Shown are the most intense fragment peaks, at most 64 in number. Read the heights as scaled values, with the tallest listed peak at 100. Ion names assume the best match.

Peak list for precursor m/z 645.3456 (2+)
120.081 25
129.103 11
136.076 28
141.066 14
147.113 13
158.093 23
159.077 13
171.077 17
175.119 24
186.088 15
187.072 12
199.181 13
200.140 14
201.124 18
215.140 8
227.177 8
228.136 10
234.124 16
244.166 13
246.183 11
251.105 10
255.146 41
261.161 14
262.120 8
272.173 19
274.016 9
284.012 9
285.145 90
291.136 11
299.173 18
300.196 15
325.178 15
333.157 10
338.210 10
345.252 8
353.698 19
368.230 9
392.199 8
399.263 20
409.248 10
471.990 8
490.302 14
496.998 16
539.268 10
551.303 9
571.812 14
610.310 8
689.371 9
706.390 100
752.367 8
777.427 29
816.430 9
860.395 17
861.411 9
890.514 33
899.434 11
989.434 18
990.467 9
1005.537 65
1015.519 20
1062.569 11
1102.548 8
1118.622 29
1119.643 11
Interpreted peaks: 175.119 (y1); 706.390 (y6); 353.698 (y6++); 777.427 (y7); 890.514 (y8); 1005.537 (y9); 1118.622 (y10); 285.145 (b2); 158.093 (y1-NH3); 551.303 (y10-NH3++); 141.066 (internal GT-H2O); 159.077 (internal GT); 215.140 (internal TL); 136.076 (Imm-Y)
Candidates:
- [+42.0106]-ELDLAPYGTLR - 99%
Mass error: +8.0 ppm | Explained intensity: 43% | Bonds covered: 6 of 10 | Protein match: Synaptotagmin-12 (SYT12, Q8IV01) | Observed mass: 1288.677 Da | Residues whose order the peaks leave open: P6-L10

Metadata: The sample was sourced from Homo sapiens. Proteolytic enzyme: trypsin. Fragmentation method: HCD.